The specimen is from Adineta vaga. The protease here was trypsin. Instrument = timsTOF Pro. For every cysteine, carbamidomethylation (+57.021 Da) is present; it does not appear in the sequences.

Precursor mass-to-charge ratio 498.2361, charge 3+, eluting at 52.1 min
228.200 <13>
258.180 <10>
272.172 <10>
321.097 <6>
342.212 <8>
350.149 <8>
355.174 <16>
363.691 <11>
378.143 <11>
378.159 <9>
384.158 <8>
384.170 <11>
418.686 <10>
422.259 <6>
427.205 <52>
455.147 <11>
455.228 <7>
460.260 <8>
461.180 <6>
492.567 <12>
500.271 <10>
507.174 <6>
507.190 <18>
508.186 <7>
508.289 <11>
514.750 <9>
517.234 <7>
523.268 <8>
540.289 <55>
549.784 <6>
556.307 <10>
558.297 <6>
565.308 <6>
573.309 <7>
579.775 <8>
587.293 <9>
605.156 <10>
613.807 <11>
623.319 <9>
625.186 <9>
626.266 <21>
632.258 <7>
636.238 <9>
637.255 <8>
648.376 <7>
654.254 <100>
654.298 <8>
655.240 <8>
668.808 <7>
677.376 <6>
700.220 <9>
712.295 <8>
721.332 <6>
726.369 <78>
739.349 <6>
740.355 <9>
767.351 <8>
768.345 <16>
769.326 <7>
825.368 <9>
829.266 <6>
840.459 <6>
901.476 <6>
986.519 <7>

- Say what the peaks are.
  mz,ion
427.205,y3 +HDR
540.289,y4 +L
726.369,y5 +W
363.691,y5^2
986.519,y7 +FI
378.143,b3 +(pyro)-QHE
507.190,b4 +E
654.254,b5 +F
767.351,b6 +I
384.170,b6^2
523.268,y4-NH3
355.174,y5-NH3^2
613.807,y9-H2O^2
636.238,b5-H2O
350.149,a3
492.567,p-NH3^3

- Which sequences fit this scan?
  #1 (pyro)-QHEEFIWLHDR, 99%

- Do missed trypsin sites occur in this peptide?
  Missed sites: 0.